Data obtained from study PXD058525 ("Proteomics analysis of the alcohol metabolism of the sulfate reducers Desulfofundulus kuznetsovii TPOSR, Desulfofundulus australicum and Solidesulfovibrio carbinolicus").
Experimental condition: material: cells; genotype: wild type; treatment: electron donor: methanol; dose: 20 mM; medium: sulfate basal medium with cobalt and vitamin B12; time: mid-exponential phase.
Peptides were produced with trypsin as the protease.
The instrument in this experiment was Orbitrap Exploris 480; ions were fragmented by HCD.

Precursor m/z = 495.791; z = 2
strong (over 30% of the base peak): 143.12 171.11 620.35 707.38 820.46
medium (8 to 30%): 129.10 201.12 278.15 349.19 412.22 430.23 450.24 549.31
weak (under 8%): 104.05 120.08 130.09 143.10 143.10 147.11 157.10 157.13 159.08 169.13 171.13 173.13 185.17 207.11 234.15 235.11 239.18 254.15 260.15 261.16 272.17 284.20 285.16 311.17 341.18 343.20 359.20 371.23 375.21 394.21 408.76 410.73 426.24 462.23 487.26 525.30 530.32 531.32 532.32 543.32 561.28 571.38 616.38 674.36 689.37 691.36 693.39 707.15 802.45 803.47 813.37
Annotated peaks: 104.05 immonium M, 129.10 y1-H2O, 130.09 y1-NH3, 143.12 a2, 147.11 y1, 159.08 internal SA, 171.11 b2, 173.13 internal IS-CO, 201.12 internal IS, 260.15 y2-H2O, 278.15 y2, 284.20 b3, 343.20 internal AVTA, 349.19 y3, 359.20 internal SAVT, 371.23 b4, 410.73 y8²⁺, 450.24 y4, 549.31 y5, 620.35 y6, 689.37 y7-H2O, 707.38 y7, 802.45 y8-H2O, 820.46 y8
Call: AVISAVTAMK
Chance of being right: 99%
Next best: none
Molecular formula: C43H79N11O13S | Theoretical neutral mass: 989.5580 Da | Cleavages seen: 8 of 9 | Protein: Chemotaxis protein (C3Y92_15875, A0A4P6HT67) | Position in protein: 463-472 | Measured neutral mass: 989.567 Da